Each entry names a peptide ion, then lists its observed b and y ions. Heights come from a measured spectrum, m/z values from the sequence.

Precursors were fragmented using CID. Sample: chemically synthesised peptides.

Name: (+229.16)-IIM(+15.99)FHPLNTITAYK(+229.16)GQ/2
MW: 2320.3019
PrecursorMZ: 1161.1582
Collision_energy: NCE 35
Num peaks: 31
343.254 40 b1
456.338 110 b2
561.356 90 y3
603.374 90 b3
724.419 130 y4
750.442 100 b4
786.441 20 y12^2
795.456 260 y5
859.975 110 y13^2
887.501 370 b5
896.504 220 y6
933.493 40 y14^2
990.035 80 y15^2
1009.588 90 y7
1059.613 150 b14^2
1088.124 230 b15^2
1097.638 80 b7
1110.636 100 y8
1211.681 30 b8
1224.679 130 y9
1312.729 20 b9
1337.763 60 y10
1425.812 50 b10
1434.815 999 y11
1526.860 20 b11
1571.874 190 y12
1597.897 40 b12
1718.943 80 y13
1760.961 30 b13
1865.978 30 y14
1979.062 10 y15

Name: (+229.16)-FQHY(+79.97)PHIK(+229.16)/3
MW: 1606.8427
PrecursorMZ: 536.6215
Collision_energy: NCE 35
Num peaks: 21
188.642 10 y1^2
245.184 30 y2^2
313.713 539 y3^2
321.682 370 b3^2
362.239 879 y4^2
376.276 929 y1
377.239 220 b1
443.197 779 b4^2
483.754 230 y5^2
489.360 999 y2
491.723 120 b5^2
505.297 450 b2
552.284 110 y6^2
560.252 460 b6^2
616.313 20 y7^2
616.794 200 b7^2
626.419 250 y3
642.356 480 b3
723.471 659 y4
885.386 639 b4
966.501 20 y5

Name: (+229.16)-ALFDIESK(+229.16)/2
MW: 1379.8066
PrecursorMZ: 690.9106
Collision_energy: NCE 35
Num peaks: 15
301.207 240 b1
376.276 90 y1
414.291 270 b2
463.308 460 y2
540.811 40 y7^2
561.360 170 b3
592.350 250 y3
676.387 999 b4
705.434 799 y4
789.471 140 b5
820.461 270 y5
918.513 270 b6
967.530 420 y6
1005.545 60 b7
1080.614 200 y7